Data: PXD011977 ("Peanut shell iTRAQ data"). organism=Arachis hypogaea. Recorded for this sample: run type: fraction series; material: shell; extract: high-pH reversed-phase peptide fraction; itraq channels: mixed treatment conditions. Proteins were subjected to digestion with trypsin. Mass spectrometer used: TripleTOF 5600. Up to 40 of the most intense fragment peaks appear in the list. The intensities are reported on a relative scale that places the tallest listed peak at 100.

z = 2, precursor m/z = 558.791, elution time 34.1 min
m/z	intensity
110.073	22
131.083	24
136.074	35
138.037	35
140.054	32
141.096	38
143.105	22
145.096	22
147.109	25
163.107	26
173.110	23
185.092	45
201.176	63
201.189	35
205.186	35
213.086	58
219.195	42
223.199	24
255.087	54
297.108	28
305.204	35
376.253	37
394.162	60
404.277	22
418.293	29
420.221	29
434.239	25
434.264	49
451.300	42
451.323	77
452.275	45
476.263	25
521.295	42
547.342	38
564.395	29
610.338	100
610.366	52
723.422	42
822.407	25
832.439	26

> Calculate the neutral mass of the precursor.
The neutral mass is 1115.567 Da, from (m/z − 1.00728) × 2.

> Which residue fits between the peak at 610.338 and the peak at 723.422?
The difference is 113.084, which corresponds to leucine or isoleucine (L/I), residue mass 113.084.

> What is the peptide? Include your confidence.
#1 (+304.21)-FSAIPDY, probability 0.98

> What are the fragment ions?
297.108  y2
394.162  y3
452.275  b1
610.338  b3
723.422  b4
521.295  b2-H2O
136.074  immonium Y
305.204  cleaved tag

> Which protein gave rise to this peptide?
Uncharacterized protein (Ahy_A06g026292, A0A444YGC9), residues 111 to 117.

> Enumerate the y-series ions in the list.
y2 and y3.

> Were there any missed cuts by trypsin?
No missed cleavages.

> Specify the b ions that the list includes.
b1, b3 and b4.